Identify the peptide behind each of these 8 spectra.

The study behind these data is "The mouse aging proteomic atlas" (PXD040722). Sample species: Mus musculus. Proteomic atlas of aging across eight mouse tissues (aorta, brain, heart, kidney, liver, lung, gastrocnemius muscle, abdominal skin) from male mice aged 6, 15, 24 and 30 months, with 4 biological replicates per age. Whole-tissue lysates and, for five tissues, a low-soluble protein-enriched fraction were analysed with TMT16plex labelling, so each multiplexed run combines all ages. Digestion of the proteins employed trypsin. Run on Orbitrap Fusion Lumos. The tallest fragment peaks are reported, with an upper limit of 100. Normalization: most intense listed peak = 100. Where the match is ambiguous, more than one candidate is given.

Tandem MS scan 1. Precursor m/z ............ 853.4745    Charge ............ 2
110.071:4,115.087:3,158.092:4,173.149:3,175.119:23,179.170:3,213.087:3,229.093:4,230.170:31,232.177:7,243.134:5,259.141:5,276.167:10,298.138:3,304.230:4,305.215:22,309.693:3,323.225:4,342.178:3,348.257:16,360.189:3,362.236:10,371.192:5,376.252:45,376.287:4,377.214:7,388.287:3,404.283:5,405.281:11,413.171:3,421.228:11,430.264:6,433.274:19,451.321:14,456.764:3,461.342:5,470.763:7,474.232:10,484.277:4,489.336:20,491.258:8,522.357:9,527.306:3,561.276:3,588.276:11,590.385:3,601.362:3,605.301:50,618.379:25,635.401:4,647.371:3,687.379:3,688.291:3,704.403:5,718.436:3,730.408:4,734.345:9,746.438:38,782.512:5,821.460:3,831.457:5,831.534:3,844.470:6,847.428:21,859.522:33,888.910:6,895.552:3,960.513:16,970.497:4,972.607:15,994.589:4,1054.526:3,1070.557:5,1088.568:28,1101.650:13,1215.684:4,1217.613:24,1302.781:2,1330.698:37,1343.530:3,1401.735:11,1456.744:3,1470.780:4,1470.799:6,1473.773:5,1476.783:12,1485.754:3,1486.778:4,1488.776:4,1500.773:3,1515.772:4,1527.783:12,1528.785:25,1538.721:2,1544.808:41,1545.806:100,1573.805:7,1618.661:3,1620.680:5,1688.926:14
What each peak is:
- 175.12: y1 +R
- 276.17: y2 +T
- 377.21: y3 +T
- 491.26: y4 +N
- 605.30: y5 +N
- 734.35: y6 +E
- 847.43: y7 +L
- 960.51: y8 +L
- 1088.57: y9 +Q
- 1217.61: y10 +E
- 1330.70: y11 +L
- 376.25: b1 +(tmtpro)-A
- 489.34: b2 +L
- 618.38: b3 +E
- 746.44: b4 +Q
- 859.52: b5 +L
- 972.61: b6 +L
- 1101.65: b7 +E
- 1215.68: b8 +N
- 158.09: y1-NH3
- 259.14: y2-NH3
- 360.19: y3-NH3
- 474.23: y4-NH3
- 588.28: y5-NH3
- 1070.56: y9-H2O
- 348.26: a1
- 461.34: a2
- 590.39: a3
- 844.47: parent-H2O++
- 229.09: internal NN
- 243.13: internal LE
- 371.19: internal LEQ
- 484.28: internal LEQL
- 305.22: whole tag
Peptide candidates:
* (tmtpro)-ALEQLLENNTTR: 99%
Formula: C66[13C]7H125N19[15N]2O25; Error: +0.8 ppm

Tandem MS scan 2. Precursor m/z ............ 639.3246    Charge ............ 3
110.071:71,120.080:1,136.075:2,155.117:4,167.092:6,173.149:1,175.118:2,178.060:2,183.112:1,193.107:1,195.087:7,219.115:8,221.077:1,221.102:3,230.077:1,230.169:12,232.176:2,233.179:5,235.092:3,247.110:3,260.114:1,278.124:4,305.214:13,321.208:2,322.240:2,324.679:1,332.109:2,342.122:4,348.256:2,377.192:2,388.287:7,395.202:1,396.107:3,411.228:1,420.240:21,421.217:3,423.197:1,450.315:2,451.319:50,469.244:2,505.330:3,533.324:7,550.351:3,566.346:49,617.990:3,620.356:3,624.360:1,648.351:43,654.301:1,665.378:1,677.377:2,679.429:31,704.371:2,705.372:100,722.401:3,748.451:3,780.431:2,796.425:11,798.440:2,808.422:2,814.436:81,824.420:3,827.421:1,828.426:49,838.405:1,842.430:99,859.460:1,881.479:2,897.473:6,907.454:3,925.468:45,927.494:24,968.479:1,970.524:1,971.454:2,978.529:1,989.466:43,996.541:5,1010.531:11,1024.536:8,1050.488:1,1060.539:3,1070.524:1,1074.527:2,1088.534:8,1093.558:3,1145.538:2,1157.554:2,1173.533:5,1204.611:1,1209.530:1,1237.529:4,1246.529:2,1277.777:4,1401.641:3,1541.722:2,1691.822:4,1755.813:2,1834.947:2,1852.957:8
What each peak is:
- 451.32: y1 +K[+304.2071]
- 566.35: y2 +D
- 679.43: y3 +L
- 828.43: y4 +C[+45.9877]
- 927.49: y5 +V
- 1074.53: y6 +M[+15.9949]
- 420.24: b1 +[+304.2071]-D
- 533.32: b2 +I
- 648.35: b3 +D
- 705.37: b4 +G
- 842.43: b5 +H
- 989.47: b6 +M[+15.9949]
- 1088.53: b7 +V
- 1237.53: b8 +C[+45.9877]
- 1010.53: y6-CH4SO
- 1204.61: y8-CH4SO
- 824.42: b5-H2O
- 925.47: b6-CH4SO
- 971.45: b6-H2O
- 1024.54: b7-CH4SO
- 1070.52: b7-H2O
- 1173.53: b8-CH4SO
- 1401.64: b10-CH4SO
- 505.33: a2
- 620.36: a3
- 677.38: a4
- 814.44: a5
- 1060.54: a7
- 1209.53: a8
- 617.99: parent-CH4SO+++
- 167.09: internal GH-CO
- 195.09: internal GH
- 219.12: internal M[+15.9949]V-CO
- 247.11: internal M[+15.9949]V
- 342.12: internal GHM[+15.9949]
- 396.11: internal M[+15.9949]VC[+45.9877]
- 423.20: internal IDGH
- 110.07: immonium H
- 305.21: whole tag
Peptide candidates:
* [+304.2071]-DIDGHM[+15.9949]VC[+45.9877]LDK[+304.2071]: 90%

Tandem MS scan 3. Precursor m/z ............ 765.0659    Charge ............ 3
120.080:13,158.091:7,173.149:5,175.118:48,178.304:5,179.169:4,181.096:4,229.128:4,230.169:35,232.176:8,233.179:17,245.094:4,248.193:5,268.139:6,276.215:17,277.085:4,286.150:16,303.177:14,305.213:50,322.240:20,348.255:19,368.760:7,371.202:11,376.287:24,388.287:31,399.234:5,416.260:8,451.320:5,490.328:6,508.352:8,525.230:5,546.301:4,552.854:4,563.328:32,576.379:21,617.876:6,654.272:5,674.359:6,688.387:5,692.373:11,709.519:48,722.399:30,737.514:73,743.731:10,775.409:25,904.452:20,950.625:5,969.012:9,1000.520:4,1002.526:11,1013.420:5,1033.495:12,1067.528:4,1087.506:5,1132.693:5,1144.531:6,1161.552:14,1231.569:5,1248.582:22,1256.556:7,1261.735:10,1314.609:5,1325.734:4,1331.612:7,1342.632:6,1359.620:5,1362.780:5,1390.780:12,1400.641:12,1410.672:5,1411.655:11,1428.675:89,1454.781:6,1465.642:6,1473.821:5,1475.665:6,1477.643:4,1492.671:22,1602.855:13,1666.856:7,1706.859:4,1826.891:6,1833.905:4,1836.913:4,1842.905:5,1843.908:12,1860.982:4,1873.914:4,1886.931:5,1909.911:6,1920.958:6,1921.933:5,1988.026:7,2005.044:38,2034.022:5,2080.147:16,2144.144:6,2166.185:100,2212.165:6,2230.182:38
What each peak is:
- 175.12: y1 +R
- 303.18: y2 +Q
- 416.26: y3 +I
- 563.33: y4 +F
- 692.37: y5 +E
- 737.51: b1 +(tmtpro)-K(tmtpro)
- 1325.73: b6
- 1454.78: b7 +E
- 158.09: y1-NH3
- 286.15: y2-NH3
- 399.23: y3-NH3
- 546.30: y4-NH3
- 674.36: y5-H2O
- 775.41: y6-CH4SO
- 904.45: y7-CH4SO
- 1033.50: y8-CH4SO
- 1161.55: y9-CH4SO
- 1248.58: y10-CH4SO
- 1492.67: y12-CH4SO
- 1132.69: b5-CH4SO
- 1261.74: b6-CH4SO
- 1390.78: b7-CH4SO
- 1666.86: b9-CH4SO
- 709.52: a1
- 743.73: parent-CH4SO+++
- 120.08: immonium F
- 305.21: whole tag
Peptide candidates:
* (tmtpro)-K(tmtpro)PM(ox)SQEEM(ox)EFIQR: 99%
Formula: C86[13C]14H163N21[15N]4O31S2; Error: +0.8 ppm

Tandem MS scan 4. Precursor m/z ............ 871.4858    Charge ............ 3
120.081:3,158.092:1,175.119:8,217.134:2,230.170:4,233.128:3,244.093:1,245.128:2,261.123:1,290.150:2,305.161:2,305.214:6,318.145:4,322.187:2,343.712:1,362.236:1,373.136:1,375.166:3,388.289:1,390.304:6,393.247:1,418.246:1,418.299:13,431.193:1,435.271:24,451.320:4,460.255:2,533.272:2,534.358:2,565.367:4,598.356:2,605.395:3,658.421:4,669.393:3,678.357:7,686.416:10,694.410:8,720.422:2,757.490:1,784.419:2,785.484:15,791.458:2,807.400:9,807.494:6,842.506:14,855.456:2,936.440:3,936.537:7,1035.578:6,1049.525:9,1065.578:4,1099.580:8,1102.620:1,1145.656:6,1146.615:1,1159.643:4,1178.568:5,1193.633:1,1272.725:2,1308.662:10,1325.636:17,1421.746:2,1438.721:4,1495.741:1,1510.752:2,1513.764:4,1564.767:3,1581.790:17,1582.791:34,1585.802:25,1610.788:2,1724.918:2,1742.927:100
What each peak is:
- 451.32: y1 +K(tmtpro)
- 598.36: y2 +M(ox)
- 669.39: y3 +A
- 784.42: y4 +D
- 855.46: y5 +A
- 1099.58: y7 +PF
- 362.24: b1 +(tmtpro)-G
- 686.42: b4 +PNI
- 785.48: b5 +V
- 842.51: b6 +G
- 1102.62: b8 +PY
- 1159.64: b9 +G
- 1272.73: b10 +I
- 534.36: y2-CH4SO
- 605.40: y3-CH4SO
- 720.42: y4-CH4SO
- 791.46: y5-CH4SO
- 1035.58: y7-CH4SO
- 658.42: a4
- 757.49: a5
- 120.08: immonium F
- 305.21: whole tag
Peptide candidates:
* (tmtpro)-GPNIVGPYGILQPFADAM(ox)K(tmtpro): 90%
Formula: C108[13C]14H192N24[15N]4O32S; Error: +1.0 ppm

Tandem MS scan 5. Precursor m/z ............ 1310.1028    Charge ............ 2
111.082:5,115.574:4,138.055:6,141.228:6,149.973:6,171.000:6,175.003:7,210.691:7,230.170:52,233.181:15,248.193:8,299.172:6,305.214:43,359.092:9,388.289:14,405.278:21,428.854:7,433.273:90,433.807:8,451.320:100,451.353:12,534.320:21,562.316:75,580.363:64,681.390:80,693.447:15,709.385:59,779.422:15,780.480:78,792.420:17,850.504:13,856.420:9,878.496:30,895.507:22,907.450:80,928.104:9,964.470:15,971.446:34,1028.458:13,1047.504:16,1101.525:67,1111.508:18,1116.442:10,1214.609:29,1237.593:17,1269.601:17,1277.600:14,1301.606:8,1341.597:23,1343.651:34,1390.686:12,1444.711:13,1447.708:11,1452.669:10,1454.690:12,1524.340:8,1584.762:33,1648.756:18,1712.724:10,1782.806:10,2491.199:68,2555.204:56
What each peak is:
- 451.32: y1 +K[+304.2071]
- 580.36: y2 +E
- 693.45: y3 +I
- 780.48: y4 +S
- 895.51: y5 +D
- 1101.53: y7 +GC[+45.9877]
- 1214.61: y8 +L
- 1343.65: y9 +E
- 1444.71: y10 +T
- 1648.76: y12 +GM[+15.9949]
- 433.27: b1 +[+304.2071]-Q
- 562.32: b2 +E
- 709.39: b3 +F
- 856.42: b4 +M[+15.9949]
- 971.45: b5 +D
- 1584.76: y12-CH4SO
- 792.42: b4-CH4SO
- 907.45: b5-CH4SO
- 964.47: b6-CH4SO
- 1111.51: b7-CH4SO
- 1341.60: b9-CH4SO
- 1454.69: b10-CH4SO
- 405.28: a1
- 534.32: a2
- 681.39: a3
- 305.21: whole tag
Peptide candidates:
* [+304.2071]-QEFM[+15.9949]DGM[+15.9949]TELGC[+45.9877]DSIEK[+304.2071]: 90%

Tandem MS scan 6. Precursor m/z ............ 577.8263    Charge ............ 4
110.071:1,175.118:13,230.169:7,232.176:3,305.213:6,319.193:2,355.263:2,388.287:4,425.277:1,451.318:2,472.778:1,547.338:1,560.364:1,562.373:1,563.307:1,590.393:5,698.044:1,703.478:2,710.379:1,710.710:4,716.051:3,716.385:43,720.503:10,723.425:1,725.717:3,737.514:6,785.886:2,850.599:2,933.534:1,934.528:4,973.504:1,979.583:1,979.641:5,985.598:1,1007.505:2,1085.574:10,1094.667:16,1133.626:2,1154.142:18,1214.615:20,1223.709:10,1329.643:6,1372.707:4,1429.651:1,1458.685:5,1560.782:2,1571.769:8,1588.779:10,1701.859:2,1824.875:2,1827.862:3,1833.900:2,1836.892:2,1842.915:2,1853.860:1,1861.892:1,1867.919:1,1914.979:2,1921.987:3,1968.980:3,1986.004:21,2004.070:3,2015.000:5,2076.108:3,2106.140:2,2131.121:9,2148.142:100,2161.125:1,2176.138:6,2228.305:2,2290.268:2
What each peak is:
- 175.12: y1 +R
- 720.50: y3 +LK[+304.2071]
- 425.28: y4++ +E
- 1085.57: y6 +C[+45.9877]S
- 1214.62: y7 +E
- 1329.64: y8 +D
- 1458.69: y9 +E
- 1571.77: y10 +L
- 737.51: b1 +[+304.2071]-K[+304.2071]
- 850.60: b2 +L
- 979.64: b3 +E
- 1094.67: b4 +D
- 1223.71: b5 +E
- 1372.71: b6 +C[+45.9877]
- 1588.78: b8 +SE
- 1701.86: b9 +L
- 590.39: y2-NH3
- 703.48: y3-NH3
- 785.89: b8-H2O++
- 1560.78: a8
- 305.21: whole tag
Peptide candidates:
* [+304.2071]-K[+304.2071]LEDEC[+45.9877]SELK[+304.2071]R: 90%

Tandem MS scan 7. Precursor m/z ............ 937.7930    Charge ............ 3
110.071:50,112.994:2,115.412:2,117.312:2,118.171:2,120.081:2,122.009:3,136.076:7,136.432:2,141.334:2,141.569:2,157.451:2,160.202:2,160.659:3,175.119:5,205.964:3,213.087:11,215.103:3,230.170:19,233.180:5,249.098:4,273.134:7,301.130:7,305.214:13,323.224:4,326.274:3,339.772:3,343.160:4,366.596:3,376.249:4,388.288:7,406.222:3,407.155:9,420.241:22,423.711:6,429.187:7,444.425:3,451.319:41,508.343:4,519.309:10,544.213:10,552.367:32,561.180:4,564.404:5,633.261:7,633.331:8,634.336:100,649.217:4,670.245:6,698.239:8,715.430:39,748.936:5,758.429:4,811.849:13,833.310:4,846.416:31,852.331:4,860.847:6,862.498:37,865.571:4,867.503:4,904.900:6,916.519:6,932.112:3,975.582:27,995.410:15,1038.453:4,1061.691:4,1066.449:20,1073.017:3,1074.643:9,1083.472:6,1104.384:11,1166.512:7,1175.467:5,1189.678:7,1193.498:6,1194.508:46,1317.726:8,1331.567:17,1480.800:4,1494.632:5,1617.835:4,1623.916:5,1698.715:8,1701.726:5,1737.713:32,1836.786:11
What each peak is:
- 451.32: y1 +K[+304.2071]
- 552.37: y2 +T
- 715.43: y3 +Y
- 862.50: y4 +F
- 975.58: y5 +L
- 1074.64: y6 +V
- 1189.68: y7 +D
- 1317.73: y8 +Q
- 1480.80: y9 +Y
- 420.24: b1 +[+304.2071]-D
- 519.31: b2 +V
- 634.34: b3 +D
- 846.42: b5 +PD
- 995.41: b6 +C[+45.9877]
- 1066.45: b7 +A
- 1194.51: b8 +Q
- 1331.57: b9 +H
- 1494.63: b10 +Y
- 811.85: b11++ +Q
- 1737.71: b12 +D
- 1836.79: b13 +V
- 860.85: b12-NH3++
- 1038.45: a7
- 1166.51: a8
- 932.11: parent-NH3+++
- 213.09: internal DP
- 215.10: internal VD
- 273.13: internal HY-CO
- 301.13: internal HY
- 343.16: internal QDV
- 407.16: internal YQD
- 429.19: internal QHY
- 544.21: internal HYQD
- 561.18: internal PDC[+45.9877]AQ
- 698.24: internal PDC[+45.9877]AQH
- 110.07: immonium H
- 120.08: immonium F
- 136.08: immonium Y
- 305.21: whole tag
Peptide candidates:
* [+304.2071]-DVDPDC[+45.9877]AQHYQDVLFYTK[+304.2071]: 90%

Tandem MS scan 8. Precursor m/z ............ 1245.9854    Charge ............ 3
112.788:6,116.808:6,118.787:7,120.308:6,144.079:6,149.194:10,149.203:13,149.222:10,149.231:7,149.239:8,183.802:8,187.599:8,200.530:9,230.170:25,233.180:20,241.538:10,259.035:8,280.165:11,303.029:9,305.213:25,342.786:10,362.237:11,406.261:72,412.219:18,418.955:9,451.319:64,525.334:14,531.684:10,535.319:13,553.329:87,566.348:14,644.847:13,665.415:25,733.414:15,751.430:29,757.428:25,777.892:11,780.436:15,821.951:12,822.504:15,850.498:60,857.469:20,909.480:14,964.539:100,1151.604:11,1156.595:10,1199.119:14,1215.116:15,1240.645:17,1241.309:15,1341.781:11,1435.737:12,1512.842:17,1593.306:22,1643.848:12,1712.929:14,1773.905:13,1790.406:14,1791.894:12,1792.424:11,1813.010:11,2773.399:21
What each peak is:
- 451.32: y1 +K[+304.2071]
- 566.35: y2 +D
- 665.42: y3 +V
- 780.44: y4 +D
- 909.48: y5 +E
- 1341.78: y6 +K[+304.2071]
- 1512.84: y8 +GN
- 1712.93: y10 +AE
- 406.26: b1 +[+304.2071]-T
- 553.33: b2 +F
- 751.43: b4 +PT
- 850.50: b5 +V
- 964.54: b6 +N
- 1435.74: b11
- 535.32: b2-H2O
- 733.41: b4-H2O
- 525.33: a2
- 822.50: a5
- 412.22: internal PTVN
- 305.21: whole tag
Peptide candidates:
* [+304.2071]-TFPTVNPSTGEVIC[+45.9877]QVAEGNK[+304.2071]EDVDK[+304.2071]: 90%